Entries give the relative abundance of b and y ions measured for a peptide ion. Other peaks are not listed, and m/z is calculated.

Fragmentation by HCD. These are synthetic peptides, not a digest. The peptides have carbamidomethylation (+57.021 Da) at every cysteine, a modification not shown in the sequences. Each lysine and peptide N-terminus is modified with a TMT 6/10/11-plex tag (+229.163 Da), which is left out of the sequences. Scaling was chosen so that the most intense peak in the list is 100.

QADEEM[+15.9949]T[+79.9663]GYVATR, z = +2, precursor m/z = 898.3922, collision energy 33
[666.3569,100] "y(6)"
[544.2928,82] "b(3)"
[358.2288,50] "b(1)"
[175.1190,27] "y(1)"
[347.2037,27] "y(3)"
[446.2722,23] "y(4)"
[429.2659,22] "b(2)"
[802.3781,22] "b(5)"
[673.3354,18] "b(4)"
[276.1666,16] "y(2)"
[609.3355,6] "y(5)"

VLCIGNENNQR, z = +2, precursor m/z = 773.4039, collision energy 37
[329.2386,100] "b(1)"
[602.3533,60] "b(3)"
[442.3227,47] "b(2)"
[175.1190,39] "y(1)"
[1217.5691,39] "y(10)"
[531.2634,32] "y(4)"
[831.3704,31] "y(7)"
[1104.4851,28] "y(9)"
[715.4374,25] "b(4)"
[772.4589,18] "b(5)"
[886.5018,14] "b(6)"
[944.4544,14] "y(8)"
[303.1775,11] "y(2)"
[1015.5444,11] "b(7)"
[417.2205,8] "y(3)"
[1371.6888,7] "b(10)"
[660.3060,6] "y(5)"
[774.3489,5] "y(6)"
[1129.5873,5] "b(8)"
[1243.6302,4] "b(9)"

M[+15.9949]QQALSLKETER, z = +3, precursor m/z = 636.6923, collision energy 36
[175.1190,100] "y(1)"
[766.4357,54] "y(11)(2+)"
[405.2092,37] "y(3)"
[702.4064,24] "y(10)(2+)"
[638.3771,22] "y(9)(2+)"
[1091.6259,20] "y(7)"
[704.3599,17] "b(4)"
[867.4791,17] "b(11)(2+)"
[546.3165,15] "y(7)(2+)"
[602.8586,15] "y(8)(2+)"
[1531.8641,15] "y(11)"
[633.3228,13] "b(3)"
[377.2056,11] "b(1)"
[502.8005,11] "y(6)(2+)"
[534.2518,11] "y(4)"
[891.5097,11] "y(5)"
[1204.7098,11] "y(8)"
[1275.7469,11] "y(9)"
[752.4339,9] "b(9)(2+)"
[802.9578,9] "b(10)(2+)"
[304.1616,7] "y(2)"
[687.9126,7] "b(8)(2+)"
[446.2585,6] "y(5)(2+)"
[505.2642,6] "b(2)"
[817.4440,6] "b(5)"
[1004.5938,6] "y(6)"
[904.4760,4] "b(6)"
[1403.8055,4] "y(10)"

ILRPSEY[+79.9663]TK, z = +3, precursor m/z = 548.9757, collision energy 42
[343.2543,100] "b(1)"
[376.2757,83] "y(1)"
[477.3234,73] "y(2)"
[456.3383,63] "b(2)"
[306.7234,38] "b(3)(2+)"
[720.3531,33] "y(3)"
[463.2870,18] "b(6)(2+)"
[398.7657,16] "b(5)(2+)"
[1033.4805,16] "y(6)"
[936.4277,15] "y(5)"
[517.2439,14] "y(6)(2+)"
[612.4395,14] "b(3)"
[651.8364,9] "y(8)(2+)"
[584.8019,8] "b(7)(2+)"
[849.3957,8] "y(4)"
[355.2498,5] "b(4)(2+)"
[635.3257,3] "b(8)(2+)"
[925.5668,3] "b(6)"

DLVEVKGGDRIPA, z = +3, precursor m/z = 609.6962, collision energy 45
[345.1971,100] "b(1)"
[187.1077,98] "y(2)"
[686.3922,70] "b(4)"
[458.2812,50] "b(2)"
[456.2929,36] "y(4)"
[557.3496,30] "b(3)"
[571.8629,16] "b(6)(2+)"
[685.3628,15] "y(7)"
[741.9457,14] "y(12)(2+)"
[785.4606,10] "b(5)"
[571.3481,8] "y(9)(2+)"
[521.8140,4] "y(8)(2+)"
[300.1918,3] "y(3)"
[628.3413,3] "y(6)"
[628.8843,3] "b(8)(2+)"
[635.8694,3] "y(10)(2+)"
[1042.6206,3] "y(8)"
[1141.6891,3] "y(9)"
[1270.7317,2] "y(10)"
[1371.7885,1] "b(9)"

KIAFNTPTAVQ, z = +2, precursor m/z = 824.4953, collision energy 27
[751.4608,100] "b(10)(2+)"
[701.9266,91] "b(9)(2+)"
[666.4080,28] "b(8)(2+)"
[567.3578,21] "b(6)(2+)"
[515.2824,15] "y(5)"
[1133.7083,14] "b(6)"
[147.0764,8] "y(1)"
[246.1448,8] "y(2)"
[1032.6606,5] "b(5)"
[516.8339,4] "b(5)(2+)"
[587.4281,3] "b(1)"
[700.5121,3] "b(2)"
[771.5493,3] "b(3)"
[918.6177,3] "b(4)"
[1402.8458,3] "b(9)"
[317.1819,2] "y(3)"
[616.3301,2] "y(6)"
[1331.8087,2] "b(8)"
[1501.9143,2] "b(10)"

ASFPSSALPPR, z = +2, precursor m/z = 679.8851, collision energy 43
[388.2393,100] "b(2)"
[535.3077,97] "b(3)"
[369.2245,90] "y(3)"
[301.2073,75] "b(1)"
[175.1190,67] "y(1)"
[806.4246,41] "b(6)"
[877.4617,36] "b(7)"
[824.4625,29] "y(8)"
[272.1717,22] "y(2)"
[482.3085,14] "y(4)"
[719.3926,14] "b(5)"
[1058.5629,11] "y(10)"
[990.5458,10] "b(8)"
[640.3777,8] "y(6)"
[971.5309,8] "y(9)"
[727.4097,6] "y(7)"
[632.3605,3] "b(4)"

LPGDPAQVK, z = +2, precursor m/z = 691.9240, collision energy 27
[343.2543,100] "b(1)"
[612.3555,82] "b(4)"
[771.4926,76] "y(5)"
[1040.5938,49] "y(8)"
[520.8005,32] "y(8)(2+)"
[376.2757,14] "y(1)"
[475.3441,6] "y(2)"
[603.4027,3] "y(3)"
[908.5039,3] "b(7)"
[1007.5723,3] "b(8)"
[886.5195,2] "y(6)"
[386.2499,1] "y(5)(2+)"
[440.3070,1] "b(2)"
[497.3285,1] "b(3)"
[674.4398,1] "y(4)"
[780.4453,1] "b(6)"
[943.5410,1] "y(7)"